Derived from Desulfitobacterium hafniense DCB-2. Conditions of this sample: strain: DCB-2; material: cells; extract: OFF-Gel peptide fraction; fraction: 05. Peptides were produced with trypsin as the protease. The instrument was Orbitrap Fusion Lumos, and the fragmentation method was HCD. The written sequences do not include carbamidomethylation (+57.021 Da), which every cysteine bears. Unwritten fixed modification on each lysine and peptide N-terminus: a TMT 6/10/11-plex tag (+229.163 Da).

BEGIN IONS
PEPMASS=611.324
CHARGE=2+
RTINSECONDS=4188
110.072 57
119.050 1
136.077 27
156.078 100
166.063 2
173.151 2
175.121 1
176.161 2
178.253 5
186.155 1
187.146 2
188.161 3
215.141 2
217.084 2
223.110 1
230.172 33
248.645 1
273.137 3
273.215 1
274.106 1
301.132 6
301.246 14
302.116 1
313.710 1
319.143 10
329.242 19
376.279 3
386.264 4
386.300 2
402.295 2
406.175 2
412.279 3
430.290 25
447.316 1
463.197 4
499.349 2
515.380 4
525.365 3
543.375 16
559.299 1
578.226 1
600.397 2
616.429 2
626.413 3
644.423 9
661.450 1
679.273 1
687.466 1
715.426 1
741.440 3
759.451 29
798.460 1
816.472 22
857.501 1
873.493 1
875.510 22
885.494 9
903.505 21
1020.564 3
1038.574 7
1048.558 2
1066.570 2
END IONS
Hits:
  VTLTDGSYH (0.99)
Protein match: Elongation factor G (Dhaf_2972, B8FYS2)
Residues: 541-549
Precursor neutral mass: 1220.633 Da
Residues the ladder does not order: none
Fragment assignments: Imm-H at 110.072, Imm-Y at 136.077, y1 at 156.078, int. TL-CO at 187.146, int. TL at 215.141, int. TD at 217.084, tag ion at 230.172, int. TDG at 274.106, y2-H2O at 301.132, a1 at 301.246, y2 at 319.143, b1 at 329.242, a2 at 402.295, y3 at 406.175, b2-H2O at 412.279, b2 at 430.290, y4 at 463.197, a3 at 515.380, b3-H2O at 525.365, b3 at 543.375, y5 at 578.226, a4 at 616.429, b4-H2O at 626.413, b4 at 644.423, y6 at 679.273, b5-H2O at 741.440, b5 at 759.451, b6-H2O at 798.460, b6 at 816.472, a7 at 875.510, b7-H2O at 885.494, b7 at 903.505, a8 at 1038.574, b8-H2O at 1048.558, b8 at 1066.570